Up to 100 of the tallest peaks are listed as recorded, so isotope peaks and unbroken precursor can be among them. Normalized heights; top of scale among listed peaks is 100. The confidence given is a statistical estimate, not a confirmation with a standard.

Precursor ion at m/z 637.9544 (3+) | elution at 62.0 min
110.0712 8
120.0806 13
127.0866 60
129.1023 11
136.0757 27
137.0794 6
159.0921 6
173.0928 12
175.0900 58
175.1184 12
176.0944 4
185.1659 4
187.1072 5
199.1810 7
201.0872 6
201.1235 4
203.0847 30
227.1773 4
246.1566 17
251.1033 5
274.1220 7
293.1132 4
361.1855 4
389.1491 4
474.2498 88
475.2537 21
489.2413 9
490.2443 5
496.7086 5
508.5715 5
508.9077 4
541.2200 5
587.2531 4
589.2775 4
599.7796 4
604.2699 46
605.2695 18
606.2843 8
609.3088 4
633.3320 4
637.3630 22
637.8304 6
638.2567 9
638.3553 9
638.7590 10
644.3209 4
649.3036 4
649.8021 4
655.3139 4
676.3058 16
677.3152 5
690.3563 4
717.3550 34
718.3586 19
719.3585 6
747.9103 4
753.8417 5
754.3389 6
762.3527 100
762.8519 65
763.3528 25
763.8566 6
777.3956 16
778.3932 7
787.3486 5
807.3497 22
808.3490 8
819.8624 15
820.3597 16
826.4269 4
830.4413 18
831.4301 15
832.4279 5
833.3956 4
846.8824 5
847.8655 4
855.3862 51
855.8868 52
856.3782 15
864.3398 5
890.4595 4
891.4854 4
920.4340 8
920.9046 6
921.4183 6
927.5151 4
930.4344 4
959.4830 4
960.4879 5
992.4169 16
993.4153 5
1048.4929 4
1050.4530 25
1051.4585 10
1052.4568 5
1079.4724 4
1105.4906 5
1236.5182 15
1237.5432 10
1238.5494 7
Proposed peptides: no peptide assigned
Measured neutral mass: 1910.841 Da

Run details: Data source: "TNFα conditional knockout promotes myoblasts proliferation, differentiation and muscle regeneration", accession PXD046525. The biological source of the sample is Mus musculus. Recorded for this sample: material: primary myoblasts; genotype: floxed control (Tnf flox); time: 2 days differentiation; extract: cytoplasmic protein fraction. Digestion of the proteins employed trypsin. MS2 spectra: HCD, acquired on Orbitrap Exploris 480.